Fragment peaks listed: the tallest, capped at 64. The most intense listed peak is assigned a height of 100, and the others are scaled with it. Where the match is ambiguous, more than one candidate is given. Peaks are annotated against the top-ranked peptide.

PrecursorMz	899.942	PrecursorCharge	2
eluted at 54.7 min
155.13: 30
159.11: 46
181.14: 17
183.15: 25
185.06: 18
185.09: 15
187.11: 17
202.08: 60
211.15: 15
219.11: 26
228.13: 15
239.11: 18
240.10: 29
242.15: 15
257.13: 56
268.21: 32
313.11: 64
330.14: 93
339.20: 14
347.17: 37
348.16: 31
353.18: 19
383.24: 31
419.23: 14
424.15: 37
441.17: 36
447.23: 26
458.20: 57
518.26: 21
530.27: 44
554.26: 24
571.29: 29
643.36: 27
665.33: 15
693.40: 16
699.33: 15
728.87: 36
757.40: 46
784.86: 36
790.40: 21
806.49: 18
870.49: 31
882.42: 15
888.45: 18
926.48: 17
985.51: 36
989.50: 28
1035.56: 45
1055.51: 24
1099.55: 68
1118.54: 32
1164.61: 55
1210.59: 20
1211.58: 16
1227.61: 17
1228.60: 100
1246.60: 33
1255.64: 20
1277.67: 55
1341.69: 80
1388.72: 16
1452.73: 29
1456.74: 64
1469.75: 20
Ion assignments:
- 155.13: y1
- 185.06: b2-NH3
- 202.08: b2
- 228.13: LN internal
- 242.15: QL internal
- 257.13: QQ internal
- 268.21: y2
- 313.11: b3-NH3
- 330.14: b3
- 383.24: y3
- 441.17: b4-NH3
- 458.20: b4
- 530.27: y4
- 554.26: b5-NH3
- 571.29: b5
- 643.36: y5
- 693.40: y6-CH4SO
- 757.40: y6
- 790.40: y13-H2O 2+
- 806.49: y7-CH4SO
- 870.49: y7
- 985.51: y8
- 1035.56: y9-CH4SO
- 1099.55: y9
- 1164.61: y10-CH4SO
- 1210.59: y10-H2O
- 1211.58: y10-NH3
- 1228.60: y10
- 1341.69: y11
- 1469.75: y12
Candidate peptides:
1. SNQQLENDLNLM[Oxidation]DIK[Label:13C(6)15N(2)] | 0.99
Mods: oxidation on M12 and a heavy SILAC label on K15; Formula: C67[13C]6H123N19[15N]2O29S; Theoretical neutral mass: 1797.8658 Da; Matched intensity: 58%; Cleavages seen: 13 of 14; Protein match: Ras GTPase-activating-like protein IQGAP1 (IQGAP1, P46940); Position in protein: 902-916; Species: Homo sapiens; Observed mass: 1797.869 Da; Residues whose order the peaks leave open: S1-N2

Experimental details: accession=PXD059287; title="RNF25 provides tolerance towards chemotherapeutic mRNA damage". Organism of origin: Homo sapiens. SILAC HAP1 lysates (RIPA, 500 mM NaCl, sonication) pooled 1:1:1, acetone precipitated, trypsin digested; diGly antibody or TiO2 enrichment, SCX fractionation, StageTips; nanoLC C18 55 cm, DDA top15 HCD on Orbitrap. The digesting enzyme was trypsin. MS/MS on Q Exactive Plus, fragmentation by HCD.